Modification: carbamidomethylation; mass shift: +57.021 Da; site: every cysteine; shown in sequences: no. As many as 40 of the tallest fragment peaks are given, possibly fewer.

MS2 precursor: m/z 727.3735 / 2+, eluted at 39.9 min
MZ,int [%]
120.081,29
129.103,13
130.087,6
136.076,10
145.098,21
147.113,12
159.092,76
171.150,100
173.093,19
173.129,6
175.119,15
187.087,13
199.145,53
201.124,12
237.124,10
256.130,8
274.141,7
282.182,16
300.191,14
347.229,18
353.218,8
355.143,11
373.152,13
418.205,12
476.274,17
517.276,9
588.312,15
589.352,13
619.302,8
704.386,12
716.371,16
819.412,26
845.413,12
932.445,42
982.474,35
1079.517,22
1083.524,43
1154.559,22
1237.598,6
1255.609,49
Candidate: VVTATYDDIESLK (0.99)
PTMs: none | Mass error: -1.6 ppm | Matched intensity: 65% | Backbone bonds with an ion: 10 of 12 | Measured neutral mass: 1452.732 Da | Order taken from the database: S11-L12
Interpreted peaks: 147.11: y1 +K, 347.23: y3 +SL, 476.27: y4 +E, 589.35: y5 +I, 704.39: y6 +D, 819.41: y7 +D, 982.47: y8 +Y, 1083.52: y9 +T, 1154.56: y10 +A, 1255.61: y11 +T, 199.15: b2 +VV, 300.19: b3 +T, 129.10: y1-H2O, 130.09: y1-NH3, 1237.60: y11-H2O, 619.30: y11-H2O 2+, 282.18: b3-H2O, 353.22: b4-H2O, 171.15: a2, 145.10: int TA-CO, 173.09: int TA, 173.13: int VT-CO, 201.12: int VT, 256.13: int TAT-H2O, 274.14: int TAT, 136.08: immonium Y

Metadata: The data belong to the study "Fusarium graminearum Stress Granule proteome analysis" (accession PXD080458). organism=Fusarium graminearum. Recorded for this sample: extract: stress granule-enriched fraction. Digested with trypsin. Source instrument: Q Exactive.